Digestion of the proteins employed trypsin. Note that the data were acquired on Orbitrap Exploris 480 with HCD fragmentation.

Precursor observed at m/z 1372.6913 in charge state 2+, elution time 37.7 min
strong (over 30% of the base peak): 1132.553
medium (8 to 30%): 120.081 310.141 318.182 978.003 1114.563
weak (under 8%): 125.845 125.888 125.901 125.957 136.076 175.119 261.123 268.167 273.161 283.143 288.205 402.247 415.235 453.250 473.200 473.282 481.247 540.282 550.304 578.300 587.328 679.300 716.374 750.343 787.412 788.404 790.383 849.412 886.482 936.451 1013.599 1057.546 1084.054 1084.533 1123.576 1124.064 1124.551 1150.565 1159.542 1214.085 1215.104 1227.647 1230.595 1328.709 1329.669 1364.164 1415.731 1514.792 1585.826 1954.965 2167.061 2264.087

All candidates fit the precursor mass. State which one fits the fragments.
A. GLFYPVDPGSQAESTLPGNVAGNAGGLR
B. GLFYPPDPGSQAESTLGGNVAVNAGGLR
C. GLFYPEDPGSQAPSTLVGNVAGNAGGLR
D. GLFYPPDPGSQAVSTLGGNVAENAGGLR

Choice D (GLFYPPDPGSQAVSTLGGNVAENAGGLR).

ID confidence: 99%
Fragment ions: 120.081 [immonium F] | 136.076 [immonium Y] | 175.119 [y1] | 261.123 [YP internal] | 288.205 [y2] | 310.141 [PPD internal] | 318.182 [b3] | 402.247 [y4] | 453.250 [a4] | 473.282 [y5] | 481.247 [b4] | 540.282 [PGSQAV internal] | 550.304 [a5] | 578.300 [b5] | 587.328 [y6] | 716.374 [y7] | 787.412 [y8] | 790.383 [b7] | 886.482 [y9] | 978.003 [y21²⁺] | 1057.546 [y11] | 1084.054 [y23²⁺] | 1114.563 [y12] | 1123.576 [y24-H2O²⁺] | 1124.064 [y24-NH3²⁺] | 1132.553 [y24²⁺] | 1159.542 [b11] | 1214.085 [y25²⁺] | 1227.647 [y13] | 1230.595 [b12] | 1328.709 [y14] | 1329.669 [b13] | 1364.164 [parent-NH3²⁺] | 1415.731 [y15] | 1514.792 [y16] | 1585.826 [y17] | 1954.965 [y21] | 2167.061 [y23] | 2264.087 [y24]